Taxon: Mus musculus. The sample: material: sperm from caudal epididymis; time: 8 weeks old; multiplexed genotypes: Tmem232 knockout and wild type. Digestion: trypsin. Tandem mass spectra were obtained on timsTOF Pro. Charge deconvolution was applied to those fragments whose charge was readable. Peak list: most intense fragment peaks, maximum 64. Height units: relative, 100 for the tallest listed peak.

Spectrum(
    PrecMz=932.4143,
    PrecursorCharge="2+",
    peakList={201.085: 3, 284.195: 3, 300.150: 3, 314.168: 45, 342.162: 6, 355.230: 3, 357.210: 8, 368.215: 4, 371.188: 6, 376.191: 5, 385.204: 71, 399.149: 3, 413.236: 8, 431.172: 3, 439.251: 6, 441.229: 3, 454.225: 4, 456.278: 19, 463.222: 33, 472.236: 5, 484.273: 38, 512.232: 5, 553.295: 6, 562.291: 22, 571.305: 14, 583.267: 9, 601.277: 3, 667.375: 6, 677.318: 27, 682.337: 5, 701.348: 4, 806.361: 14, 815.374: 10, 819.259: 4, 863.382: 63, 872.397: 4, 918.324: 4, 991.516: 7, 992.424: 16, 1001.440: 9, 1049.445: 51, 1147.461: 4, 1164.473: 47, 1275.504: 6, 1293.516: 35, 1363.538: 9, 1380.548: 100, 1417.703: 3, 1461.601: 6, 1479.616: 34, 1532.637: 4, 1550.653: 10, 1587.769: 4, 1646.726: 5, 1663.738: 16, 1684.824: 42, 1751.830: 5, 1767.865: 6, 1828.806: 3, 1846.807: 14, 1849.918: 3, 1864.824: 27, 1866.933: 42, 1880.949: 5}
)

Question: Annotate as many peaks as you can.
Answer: b2 at 201.09, int(LAV) at 284.20, b3 at 314.17, a4 at 357.21, y3 at 376.19, b4 at 385.20, int(ELAV) at 413.24, int(VSED) at 431.17, a5 at 456.28, y4 at 463.22, b5 at 484.27, b6-H2O at 553.30, y5 at 562.29, b6 at 571.31, y6 at 677.32, b7-H2O at 682.34, y7 at 806.36, b8 at 815.37, y8 at 863.38, b9 at 872.40, y9 at 992.42, b10 at 1001.44, y10 at 1049.45, y11 at 1164.47, y12-H2O at 1275.50, y12 at 1293.52, y13 at 1380.55, y14-H2O at 1461.60, y14 at 1479.62, y15-H2O at 1532.64, y15 at 1550.65, y16-NH3 at 1646.73, y16 at 1663.74

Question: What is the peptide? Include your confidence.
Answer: AELAVSEDGEGEDVSNSR, probability 99%

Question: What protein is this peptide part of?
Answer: Serine (or cysteine) peptidase inhibitor, clade A (alpha-1 antiproteinase, antitrypsin), member 16 (Serpina16, D3Z660), residues 353 to 370.